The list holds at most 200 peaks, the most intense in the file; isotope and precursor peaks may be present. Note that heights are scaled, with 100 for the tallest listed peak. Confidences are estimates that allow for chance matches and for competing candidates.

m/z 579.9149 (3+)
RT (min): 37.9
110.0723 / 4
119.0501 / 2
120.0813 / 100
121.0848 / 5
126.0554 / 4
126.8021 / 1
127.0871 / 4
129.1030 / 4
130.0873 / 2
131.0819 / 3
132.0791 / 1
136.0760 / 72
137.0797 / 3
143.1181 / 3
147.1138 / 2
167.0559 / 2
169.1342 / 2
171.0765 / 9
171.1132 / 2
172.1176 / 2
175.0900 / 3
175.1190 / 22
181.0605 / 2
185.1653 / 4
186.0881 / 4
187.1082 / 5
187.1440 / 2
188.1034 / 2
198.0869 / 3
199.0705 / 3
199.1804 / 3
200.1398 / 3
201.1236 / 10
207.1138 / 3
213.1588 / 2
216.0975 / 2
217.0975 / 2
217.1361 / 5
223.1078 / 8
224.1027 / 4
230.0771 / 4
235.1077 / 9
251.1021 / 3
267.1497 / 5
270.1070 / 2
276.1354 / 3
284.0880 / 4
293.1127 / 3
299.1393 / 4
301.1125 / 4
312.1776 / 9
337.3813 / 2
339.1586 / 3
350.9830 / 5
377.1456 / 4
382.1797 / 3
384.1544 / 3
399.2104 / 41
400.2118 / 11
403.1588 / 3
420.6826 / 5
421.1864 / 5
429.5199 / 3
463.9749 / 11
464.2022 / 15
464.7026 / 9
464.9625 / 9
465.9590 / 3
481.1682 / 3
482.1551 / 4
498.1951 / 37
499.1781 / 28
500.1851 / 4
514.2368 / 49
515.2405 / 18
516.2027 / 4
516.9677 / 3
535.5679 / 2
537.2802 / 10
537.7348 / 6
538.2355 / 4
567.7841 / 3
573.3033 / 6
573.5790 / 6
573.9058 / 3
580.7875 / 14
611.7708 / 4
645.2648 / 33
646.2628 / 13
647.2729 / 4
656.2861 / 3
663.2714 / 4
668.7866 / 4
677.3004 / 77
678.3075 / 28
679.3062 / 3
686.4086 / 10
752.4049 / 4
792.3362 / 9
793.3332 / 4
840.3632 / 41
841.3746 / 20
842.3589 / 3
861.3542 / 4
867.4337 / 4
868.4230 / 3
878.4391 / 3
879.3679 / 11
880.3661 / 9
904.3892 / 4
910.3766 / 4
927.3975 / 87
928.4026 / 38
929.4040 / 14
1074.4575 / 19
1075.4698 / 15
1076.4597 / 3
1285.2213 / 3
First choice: QSANDFFSYYDSHR via the M+1 peak
Estimated confidence: high, 90%
Mods: none
Molecular formula: C77H101N21O26
Backbone bonds with an ion: 11 of 13
Protein match: Nuclear pore complex protein Nup205 (NUP205, Q92621)
Protein positions: 1821-1834
Residues the ladder does not order: Q1-S2, A3-N4
Peak assignments:
120.0813	immonium F
927.3975	y7
677.3004	y5
136.0760	immonium Y
514.2368	y4
399.2104	y3
840.3632	y6
928.4026	y7 iso1
498.1951	b5-H2O
645.2648	b6-H2O
499.1781	b5-NH3
678.3075	y5 iso1
175.1190	y1
1074.4575	y8
515.2405	y4 iso1
1075.4698	y8 iso1
464.2022	y7²⁺
929.4040	y7 iso2
646.2628	b6-H2O iso1
400.2118	y3 iso1
879.3679	b8-H2O
464.7026	y7²⁺ iso1
312.1776	y2
235.1077	internal FS
792.3362	b7-H2O
880.3661	b8-H2O iso1
223.1078	internal SY-CO
573.5790	precursor-H2O³⁺
537.7348	y8²⁺
420.6826	y6²⁺
421.1864	y6²⁺ iso1
121.0848	immonium F iso1
110.0723	immonium H
230.0771	internal ND
301.1125	internal AND
538.2355	y8²⁺ iso1
793.3332	b7-H2O iso1
910.3766	y7-NH3
500.1851	b5-NH3 iso1
663.2714	b6
516.2027	b5
186.0881	internal AN
377.1456	internal NDF
668.7866	y10²⁺
251.1021	internal SY
207.1138	internal FS-CO
679.3062	y5 iso2
339.1586	y5²⁺
573.9058	precursor-NH3³⁺
384.1544	b4-NH3
199.0705	b2-NH3
382.1797	y3-NH3
137.0797	immonium Y iso1
198.0869	b2-H2O
216.0975	b2
188.1034	a2
270.1070	b3-NH3
217.0975	internal FS-H2O

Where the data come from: Sample: Homo sapiens. Proteolytic enzyme: trypsin. MS/MS fragmentation: HCD.